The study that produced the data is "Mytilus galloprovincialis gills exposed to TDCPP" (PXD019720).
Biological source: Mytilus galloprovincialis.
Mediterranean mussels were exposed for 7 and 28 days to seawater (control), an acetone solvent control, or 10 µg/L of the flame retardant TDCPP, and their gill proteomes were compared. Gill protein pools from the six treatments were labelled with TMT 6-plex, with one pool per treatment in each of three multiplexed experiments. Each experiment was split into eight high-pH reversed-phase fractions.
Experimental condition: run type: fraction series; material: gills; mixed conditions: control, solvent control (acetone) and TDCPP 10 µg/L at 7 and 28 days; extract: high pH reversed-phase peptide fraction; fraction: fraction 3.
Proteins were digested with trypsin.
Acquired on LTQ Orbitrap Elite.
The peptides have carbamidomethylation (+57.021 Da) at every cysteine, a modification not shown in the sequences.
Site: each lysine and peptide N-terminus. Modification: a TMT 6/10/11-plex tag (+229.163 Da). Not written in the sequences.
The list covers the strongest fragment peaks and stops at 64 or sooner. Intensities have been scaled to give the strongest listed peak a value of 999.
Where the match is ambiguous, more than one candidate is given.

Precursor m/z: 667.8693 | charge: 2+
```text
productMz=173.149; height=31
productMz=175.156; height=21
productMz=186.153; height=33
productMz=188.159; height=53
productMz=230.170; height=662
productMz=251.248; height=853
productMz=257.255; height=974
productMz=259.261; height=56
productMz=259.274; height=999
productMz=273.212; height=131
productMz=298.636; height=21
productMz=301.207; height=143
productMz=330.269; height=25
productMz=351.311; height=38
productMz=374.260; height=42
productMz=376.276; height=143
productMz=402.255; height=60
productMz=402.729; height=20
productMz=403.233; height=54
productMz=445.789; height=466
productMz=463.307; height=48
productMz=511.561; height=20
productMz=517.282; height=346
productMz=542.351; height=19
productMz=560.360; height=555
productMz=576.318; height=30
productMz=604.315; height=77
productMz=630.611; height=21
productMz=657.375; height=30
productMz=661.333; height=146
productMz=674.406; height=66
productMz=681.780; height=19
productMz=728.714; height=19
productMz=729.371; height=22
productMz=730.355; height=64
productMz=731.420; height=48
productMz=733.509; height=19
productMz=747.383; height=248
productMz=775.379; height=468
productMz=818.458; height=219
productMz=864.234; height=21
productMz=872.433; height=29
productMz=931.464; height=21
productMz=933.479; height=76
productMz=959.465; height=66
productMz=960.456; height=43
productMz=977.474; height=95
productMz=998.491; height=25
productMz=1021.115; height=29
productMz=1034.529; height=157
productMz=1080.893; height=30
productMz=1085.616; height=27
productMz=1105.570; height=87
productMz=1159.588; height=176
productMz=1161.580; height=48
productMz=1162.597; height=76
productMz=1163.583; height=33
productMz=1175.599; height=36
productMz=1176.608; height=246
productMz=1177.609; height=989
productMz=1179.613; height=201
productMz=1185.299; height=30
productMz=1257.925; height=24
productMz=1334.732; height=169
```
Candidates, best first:
- ATDSGNPSK [99%]
Mods: only the fixed ones; Monoisotopic mass: 1333.7243 Da; Protein: Protocadherin Fat 4 (MGAL_10B040811, A0A8B6CNR6); Observed mass: 1333.724 Da
Explained peaks:
| m/z | ion |
|---|---|
| 376.276 | y1 |
| 463.307 | y2 |
| 560.360 | y3 |
| 674.406 | y4 |
| 731.420 | y5 |
| 818.458 | y6 |
| 933.479 | y7 |
| 1034.529 | y8 |
| 301.207 | b1 |
| 402.255 | b2 |
| 517.282 | b3 |
| 604.315 | b4 |
| 661.333 | b5 |
| 775.379 | b6 |
| 872.433 | b7 |
| 959.465 | b8 |
| 542.351 | y3-18 |
| 657.375 | y4-17 |
| 273.212 | a1 |
| 374.260 | a2 |
| 576.318 | a4 |
| 747.383 | a6 |
| 931.464 | a8 |
| 1334.732 | prec |
| 230.170 | whole tag |